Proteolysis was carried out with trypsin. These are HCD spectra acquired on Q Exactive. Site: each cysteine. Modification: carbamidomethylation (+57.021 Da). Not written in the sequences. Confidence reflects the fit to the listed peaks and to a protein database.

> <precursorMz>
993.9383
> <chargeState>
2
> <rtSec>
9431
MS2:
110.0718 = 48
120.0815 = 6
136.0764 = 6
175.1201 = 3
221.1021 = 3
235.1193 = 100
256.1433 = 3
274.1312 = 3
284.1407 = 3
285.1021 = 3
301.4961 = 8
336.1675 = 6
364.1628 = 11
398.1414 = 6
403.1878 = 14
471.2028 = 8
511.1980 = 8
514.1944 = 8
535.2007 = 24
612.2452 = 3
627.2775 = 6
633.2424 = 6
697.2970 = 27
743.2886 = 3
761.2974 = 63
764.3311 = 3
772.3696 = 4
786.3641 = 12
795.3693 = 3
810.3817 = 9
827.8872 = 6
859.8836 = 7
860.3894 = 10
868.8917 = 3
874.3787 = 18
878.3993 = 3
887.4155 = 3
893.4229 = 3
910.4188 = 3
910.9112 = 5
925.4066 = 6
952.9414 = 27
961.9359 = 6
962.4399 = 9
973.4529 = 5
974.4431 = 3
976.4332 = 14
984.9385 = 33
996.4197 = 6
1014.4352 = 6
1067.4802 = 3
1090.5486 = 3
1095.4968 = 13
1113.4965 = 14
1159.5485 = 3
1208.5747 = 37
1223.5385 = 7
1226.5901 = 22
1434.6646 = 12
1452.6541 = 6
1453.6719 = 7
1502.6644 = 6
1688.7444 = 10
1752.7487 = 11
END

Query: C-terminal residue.
M (methionine).

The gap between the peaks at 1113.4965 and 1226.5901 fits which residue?
gap=113.0936; residue=leucine or isoleucine (L/I); residue mass=113.0841

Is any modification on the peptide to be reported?
Yes, it carries oxidation on M14.

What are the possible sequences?
1) HPWDDISYVLPEHM[Oxidation]TM (confidence 0.99)

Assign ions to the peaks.
imm H 110.0718 | imm Y 136.0764 | b2 235.1193 | internal-PW-CO 256.1433 | internal-PW 284.1407 | internal-HM[Oxidation] 285.1021 | internal-PEH 364.1628 | y3 398.1414 | b3-H2O 403.1878 | y4-CH4SO 471.2028 | internal-PEHM[Oxidation] 511.1980 | internal-PWDD 514.1944 | y4 535.2007 | internal-PEHM[Oxidation]T 612.2452 | internal-PWDDI 627.2775 | b5-H2O 633.2424 | y6-CH4SO 697.2970 | y6-H2O 743.2886 | y6 761.2974 | b6 764.3311 | b13-H2O++ 786.3641 | b13++ 795.3693 | y7-CH4SO 810.3817 | b14-H2O++ 859.8836 | b14-H2O++ isotope 860.3894 | b14++ 868.8917 | y7 874.3787 | b15-H2O++ 910.4188 | y15++ 925.4066 | prec-CH4SO++ 961.9359 | prec-CH4SO++ isotope 962.4399 | y8 973.4529 | prec-H2O++ 984.9385 | b8-H2O 996.4197 | b8 1014.4352 | b9-H2O 1095.4968 | b9 1113.4965 | y10-CH4SO 1159.5485 | b10-H2O 1208.5747 | y10 1223.5385 | b10 1226.5901 | b12-H2O 1434.6646 | b12 1452.6541 | y14 1752.7487

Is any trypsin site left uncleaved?
None were missed.

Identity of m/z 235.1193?
At m/z 235.1193: b2, corresponding to the first 2 residues (HP), charge 1+.

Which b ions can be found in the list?
b2, b6, b8, b9, b10, b12, b13 and b14.

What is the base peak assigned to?
The signal at m/z 235.1193 is annotated b2: the first 2 residues (HP), charge 1+.